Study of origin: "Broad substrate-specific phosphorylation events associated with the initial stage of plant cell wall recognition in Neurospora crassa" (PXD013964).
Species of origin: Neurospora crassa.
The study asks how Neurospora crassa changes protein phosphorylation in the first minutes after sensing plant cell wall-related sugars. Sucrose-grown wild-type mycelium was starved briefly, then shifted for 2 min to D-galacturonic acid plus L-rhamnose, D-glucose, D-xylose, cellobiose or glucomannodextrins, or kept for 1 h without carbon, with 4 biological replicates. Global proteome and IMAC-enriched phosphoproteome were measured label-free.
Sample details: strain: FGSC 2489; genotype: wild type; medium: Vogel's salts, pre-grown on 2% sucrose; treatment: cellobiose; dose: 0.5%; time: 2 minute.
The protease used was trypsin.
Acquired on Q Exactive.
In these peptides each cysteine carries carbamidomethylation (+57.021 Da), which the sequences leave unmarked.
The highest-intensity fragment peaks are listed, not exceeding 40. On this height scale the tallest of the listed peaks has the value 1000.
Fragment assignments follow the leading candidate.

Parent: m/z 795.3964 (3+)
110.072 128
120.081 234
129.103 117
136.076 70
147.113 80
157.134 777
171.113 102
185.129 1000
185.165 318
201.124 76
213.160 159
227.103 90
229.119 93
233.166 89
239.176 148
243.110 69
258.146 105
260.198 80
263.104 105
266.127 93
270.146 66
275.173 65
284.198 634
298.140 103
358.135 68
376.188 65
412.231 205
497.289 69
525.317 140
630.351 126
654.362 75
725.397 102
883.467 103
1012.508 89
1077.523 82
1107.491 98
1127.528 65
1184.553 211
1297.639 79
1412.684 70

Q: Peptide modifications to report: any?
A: None to report.

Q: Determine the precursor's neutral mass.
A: The neutral mass is 2383.167 Da, from (m/z − 1.00728) × 3.

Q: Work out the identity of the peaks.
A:
m/z 110.072: Imm-H
m/z 120.081: Imm-F
m/z 129.103: y1-H2O
m/z 147.113: y1
m/z 157.134: a2
m/z 171.113: int(LG)
m/z 185.129: b2
m/z 185.165: int(IV-CO)
m/z 201.124: int(DL-CO)
m/z 213.160: int(IV)
m/z 229.119: int(DL)
m/z 243.110: int(NQ)
m/z 258.146: y2-NH3
m/z 263.104: int(FD)
m/z 266.127: int(HQ)
m/z 275.173: y2
m/z 284.198: b3
m/z 358.135: int(NQD)
m/z 376.188: int(IFD)
m/z 412.231: y3
m/z 525.317: y4
m/z 654.362: y5
m/z 725.397: y6
m/z 883.467: y8
m/z 1012.508: y9
m/z 1127.528: y10
m/z 1184.553: y11
m/z 1297.639: y12
m/z 1412.684: y13

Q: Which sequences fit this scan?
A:
#1 AIVIFDANQDLGDESAAELHQK [very high]